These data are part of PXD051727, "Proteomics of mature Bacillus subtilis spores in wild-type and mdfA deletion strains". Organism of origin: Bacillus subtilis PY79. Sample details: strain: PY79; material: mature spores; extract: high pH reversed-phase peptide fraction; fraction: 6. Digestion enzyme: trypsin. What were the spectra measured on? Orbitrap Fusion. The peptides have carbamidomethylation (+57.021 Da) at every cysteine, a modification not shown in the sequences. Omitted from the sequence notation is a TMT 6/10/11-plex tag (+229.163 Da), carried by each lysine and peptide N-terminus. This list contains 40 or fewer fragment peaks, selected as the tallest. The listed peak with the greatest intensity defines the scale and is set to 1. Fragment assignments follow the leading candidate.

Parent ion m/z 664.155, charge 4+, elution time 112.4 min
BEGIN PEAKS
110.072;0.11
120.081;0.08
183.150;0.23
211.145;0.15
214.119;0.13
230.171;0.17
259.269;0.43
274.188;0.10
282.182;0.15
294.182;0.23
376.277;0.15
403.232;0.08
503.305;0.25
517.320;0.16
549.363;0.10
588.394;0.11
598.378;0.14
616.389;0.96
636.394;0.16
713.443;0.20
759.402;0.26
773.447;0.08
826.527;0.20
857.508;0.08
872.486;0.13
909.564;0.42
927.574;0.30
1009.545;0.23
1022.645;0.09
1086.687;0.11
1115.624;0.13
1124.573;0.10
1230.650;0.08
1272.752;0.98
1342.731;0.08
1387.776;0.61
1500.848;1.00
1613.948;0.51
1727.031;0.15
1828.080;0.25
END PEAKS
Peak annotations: 183.150 int. LP-28, 211.145 int. LP, 230.171 cleaved tag, 376.277 y1, 503.305 b3, 588.394 a4, 598.378 b4-18, 616.389 b4, 713.443 b5, 826.527 b6, 857.508 y5-17, 909.564 b7-18, 927.574 b7, 1022.645 b8-18, 1086.687 y7, 1272.752 y9, 1387.776 y10, 1613.948 y12, 1727.031 y13, 1828.080 y14
Putative peptide: SVSLPITLIIDGEIVRDNLK
ID confidence: 0.50
Next best: SVSLPITLIIDGELVRDNLK, 0.50
Precursor neutral mass: 2652.591 Da